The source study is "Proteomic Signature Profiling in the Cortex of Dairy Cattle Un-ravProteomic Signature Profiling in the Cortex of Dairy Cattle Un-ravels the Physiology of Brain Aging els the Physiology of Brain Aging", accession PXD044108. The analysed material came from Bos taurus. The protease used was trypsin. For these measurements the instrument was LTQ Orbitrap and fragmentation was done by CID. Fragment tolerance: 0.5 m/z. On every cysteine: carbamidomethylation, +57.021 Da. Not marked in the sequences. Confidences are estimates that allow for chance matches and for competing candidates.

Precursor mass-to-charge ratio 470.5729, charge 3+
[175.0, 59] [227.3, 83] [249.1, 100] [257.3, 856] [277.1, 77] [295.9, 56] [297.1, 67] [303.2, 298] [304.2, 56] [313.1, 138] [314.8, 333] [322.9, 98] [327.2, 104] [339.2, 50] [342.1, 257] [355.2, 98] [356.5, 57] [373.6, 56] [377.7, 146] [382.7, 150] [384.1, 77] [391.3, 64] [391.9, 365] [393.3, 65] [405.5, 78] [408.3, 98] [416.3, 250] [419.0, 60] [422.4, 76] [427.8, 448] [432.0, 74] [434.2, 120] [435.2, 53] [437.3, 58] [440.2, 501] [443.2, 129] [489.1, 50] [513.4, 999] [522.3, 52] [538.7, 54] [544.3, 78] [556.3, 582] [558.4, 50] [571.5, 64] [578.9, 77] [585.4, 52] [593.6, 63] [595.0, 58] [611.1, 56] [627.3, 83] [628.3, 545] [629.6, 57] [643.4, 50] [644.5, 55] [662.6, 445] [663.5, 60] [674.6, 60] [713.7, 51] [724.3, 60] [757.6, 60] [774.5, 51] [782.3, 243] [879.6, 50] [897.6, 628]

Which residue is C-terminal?
Residue: arginine (R).

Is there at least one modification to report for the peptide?
No modification to report.

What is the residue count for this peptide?
Residues: 13.

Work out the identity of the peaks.
175.0 [y1], 303.2 [y2], 416.3 [y3], 513.4 [y4], 257.3 [y4^2], 628.3 [y5], 314.8 [y5^2], 427.8 [y7^2], 556.3 [b6], 327.2 [b7^2], 782.3 [b8], 391.9 [b8^2], 382.7 [b8-18^2], 440.2 [b9-18^2]

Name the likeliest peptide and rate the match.
KGPGDTPEDPLQR
Est. probability: 0.99